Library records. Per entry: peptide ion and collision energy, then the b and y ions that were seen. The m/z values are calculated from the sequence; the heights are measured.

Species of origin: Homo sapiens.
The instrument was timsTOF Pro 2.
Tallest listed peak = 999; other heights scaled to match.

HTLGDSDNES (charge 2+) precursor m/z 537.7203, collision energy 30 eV
840.348  999 b8
352.198  975 b3
524.246  878 b5
611.278  693 b6
409.219  669 b4
726.305  572 b7
969.391  435 b9

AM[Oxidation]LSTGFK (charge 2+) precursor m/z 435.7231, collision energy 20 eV
652.366  999 y6
452.250  719 y4
294.181  646 y2
332.164  573 b3
351.203  564 y3
539.282  555 y5
799.402  431 y7
219.080  50 b2

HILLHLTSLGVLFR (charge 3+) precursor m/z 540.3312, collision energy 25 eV
364.234  999 b3
684.922  897 y12^2
892.525  597 y8
571.838  567 y10^2
307.692  544 b5^2
614.377  534 b5
591.361  523 y5
458.274  446 b8^2
396.242  442 y7^2
477.318  427 b4
414.758  363 b7^2
628.380  349 y11^2
543.327  317 b10^2
514.816  289 b9^2
741.464  285 y13^2
828.509  285 b7
534.340  272 y4
435.271  261 y3
446.766  261 y8^2
704.445  255 y6
727.461  255 b6
251.150  238 b2
791.477  223 y7
649.403  159 b12^2
1005.609  155 y9

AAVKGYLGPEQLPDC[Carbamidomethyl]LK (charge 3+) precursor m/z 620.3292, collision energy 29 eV
614.340  999 b12^2
632.307  902 y5
590.330  806 b6
858.953  806 y15^2
493.769  779 b10^2
316.657  744 y5^2
557.798  668 b11^2
1002.492  668 y8
535.254  641 y4
873.450  593 y7
1114.589  586 b11
745.371  434 y13^2
760.435  393 b8
703.414  386 b7
986.531  372 b10
745.391  289 y6

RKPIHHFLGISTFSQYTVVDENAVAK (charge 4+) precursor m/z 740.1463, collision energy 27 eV
845.436  999 y8
1045.552  764 y10
811.452  699 b14^2
600.362  667 b10^2
668.841  602 y12^2
523.280  590 y10^2
472.756  548 y9^2
631.341  541 y6
957.013  532 b16^2
218.150  525 y2
1007.536  522 b17^2
875.481  477 b15^2
604.812  470 y11^2
746.368  470 y7
785.891  448 y14^2
632.399  435 b5
767.936  432 b13^2
543.820  409 b9^2
1208.616  361 y11
1057.071  354 b18^2
712.357  342 y13^2
515.309  338 b8^2
944.505  293 y9
1336.674  293 y12
388.255  287 y4
1106.605  280 b19^2
502.298  235 y5
1029.610  197 b8
1423.706  100 y13

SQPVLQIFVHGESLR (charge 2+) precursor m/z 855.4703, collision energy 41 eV
561.299  999 y5
1298.722  898 y11
653.362  825 b6
797.426  739 y7
913.514  731 b8
313.151  709 b3
525.303  695 b5
1057.579  673 y9
1012.583  608 b9
412.219  601 b4
944.495  594 y8
375.235  565 y3
1149.641  543 b10
1494.843  485 y13
698.358  427 y6
1185.637  427 y10

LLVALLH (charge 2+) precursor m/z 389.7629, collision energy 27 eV
552.350  999 y5
382.245  800 y3
269.161  614 y2
453.282  571 y4
397.281  478 b4
665.434  465 y6